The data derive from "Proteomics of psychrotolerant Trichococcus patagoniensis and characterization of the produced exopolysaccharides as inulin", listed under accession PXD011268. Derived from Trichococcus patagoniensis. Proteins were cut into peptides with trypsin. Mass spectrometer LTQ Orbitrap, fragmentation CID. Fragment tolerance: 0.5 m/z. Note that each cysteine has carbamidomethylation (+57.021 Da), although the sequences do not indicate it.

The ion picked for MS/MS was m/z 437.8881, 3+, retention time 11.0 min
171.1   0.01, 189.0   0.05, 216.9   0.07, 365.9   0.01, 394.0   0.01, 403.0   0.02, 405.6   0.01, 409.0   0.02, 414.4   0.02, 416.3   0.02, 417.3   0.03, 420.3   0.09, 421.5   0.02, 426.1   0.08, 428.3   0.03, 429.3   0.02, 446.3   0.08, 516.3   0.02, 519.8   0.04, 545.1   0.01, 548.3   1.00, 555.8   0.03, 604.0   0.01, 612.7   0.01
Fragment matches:
- y7^2, 446.3
- y8^2 +F, 519.8
- y9^2 +G, 548.3
- b2 +SE, 216.9
- a2, 189.0
Best match: SEGFGM(ox)EVKRR
Probability: 0.99
Modified residues: oxidation on M6; Error: +1.8 ppm; Bond coverage: 3 of 10; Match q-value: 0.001; Observed mass: 1310.642 Da; Stretches of unproven order: S1-E2, G5-R11